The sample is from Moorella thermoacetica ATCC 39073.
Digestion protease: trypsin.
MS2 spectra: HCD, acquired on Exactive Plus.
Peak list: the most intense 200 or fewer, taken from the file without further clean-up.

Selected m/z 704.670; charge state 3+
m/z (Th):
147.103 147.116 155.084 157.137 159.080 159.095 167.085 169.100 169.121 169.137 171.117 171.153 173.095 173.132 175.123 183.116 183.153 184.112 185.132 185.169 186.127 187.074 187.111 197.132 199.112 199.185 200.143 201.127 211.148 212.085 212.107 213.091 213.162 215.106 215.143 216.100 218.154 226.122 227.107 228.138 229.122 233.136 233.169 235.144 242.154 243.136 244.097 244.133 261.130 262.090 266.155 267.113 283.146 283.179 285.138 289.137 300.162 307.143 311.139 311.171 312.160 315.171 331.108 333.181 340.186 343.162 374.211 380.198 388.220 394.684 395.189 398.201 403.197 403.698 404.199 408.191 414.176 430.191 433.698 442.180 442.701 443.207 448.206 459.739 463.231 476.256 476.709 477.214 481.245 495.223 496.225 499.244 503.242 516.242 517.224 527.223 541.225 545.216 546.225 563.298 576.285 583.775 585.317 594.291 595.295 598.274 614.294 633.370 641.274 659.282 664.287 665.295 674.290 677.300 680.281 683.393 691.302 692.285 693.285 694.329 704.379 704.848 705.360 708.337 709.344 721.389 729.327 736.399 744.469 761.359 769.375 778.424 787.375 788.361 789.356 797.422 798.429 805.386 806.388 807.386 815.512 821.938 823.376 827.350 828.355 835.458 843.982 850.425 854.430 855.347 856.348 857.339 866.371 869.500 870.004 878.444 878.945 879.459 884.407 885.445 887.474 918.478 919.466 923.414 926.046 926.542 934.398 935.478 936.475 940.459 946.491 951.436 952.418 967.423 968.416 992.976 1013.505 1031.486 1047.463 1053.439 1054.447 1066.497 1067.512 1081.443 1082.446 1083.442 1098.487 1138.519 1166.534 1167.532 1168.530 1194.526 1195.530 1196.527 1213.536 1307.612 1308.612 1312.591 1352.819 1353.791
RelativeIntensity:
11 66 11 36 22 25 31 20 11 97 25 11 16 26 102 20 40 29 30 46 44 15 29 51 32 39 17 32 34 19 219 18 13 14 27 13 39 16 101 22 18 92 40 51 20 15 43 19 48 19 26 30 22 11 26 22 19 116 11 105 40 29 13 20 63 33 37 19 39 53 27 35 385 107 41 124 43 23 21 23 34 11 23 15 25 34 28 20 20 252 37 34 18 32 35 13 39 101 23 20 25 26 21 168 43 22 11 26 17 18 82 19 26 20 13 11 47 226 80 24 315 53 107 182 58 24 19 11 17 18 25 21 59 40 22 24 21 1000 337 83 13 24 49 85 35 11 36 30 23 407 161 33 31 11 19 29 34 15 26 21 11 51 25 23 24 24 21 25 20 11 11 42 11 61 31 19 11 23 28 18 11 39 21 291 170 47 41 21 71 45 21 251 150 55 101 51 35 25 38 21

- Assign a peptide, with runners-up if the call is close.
  FMEHFYPELIPNVSTC(+57.02)K
How sure: firm, 99%

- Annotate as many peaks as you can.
  283.146: int(FY-CO); 289.137: y5-NH3^2; 307.143: y2; 311.139: int(FY); 311.171: int(PNV); 340.186: int(PEL); 394.684: y7-NH3^2; 395.189: y7-NH3^2 M+1; 398.201: int(PNVS); 403.197: y7^2; 403.698: y7^2 M+1; 404.199: y7^2 M+2; 408.191: y3; 414.176: int(EHF); 459.739: y8^2; 476.709: b7^2; 477.214: y4-H2O; 495.223: y4; 496.225: y4 M+1; 517.224: a4; 541.225: b8^2; 545.216: b4; 546.225: b4 M+1; 576.285: y5-H2O; 594.291: y5; 595.295: y5 M+1; 659.282: int(PNVSTC(+57.02)); 664.287: a5; 665.295: a5 M+1; 691.302: y6-NH3; 692.285: b5; 693.285: b5 M+1; 708.337: y6; 709.344: y6 M+1; 787.375: y7-H2O; 788.361: y7-NH3; 805.386: y7; 806.388: y7 M+1; 807.386: y7 M+2; 827.350: a6; 828.355: a6 M+1; 855.347: b6; 856.348: b6 M+1; 918.478: y8; 934.398: b7-H2O; 1081.443: b8; 1082.446: b8 M+1; 1083.442: b8 M+2; 1166.534: a9; 1167.532: a9 M+1; 1168.530: a9 M+2; 1194.526: b9; 1195.530: b9 M+1; 1196.527: b9 M+2; 1307.612: b10; 1308.612: b10 M+1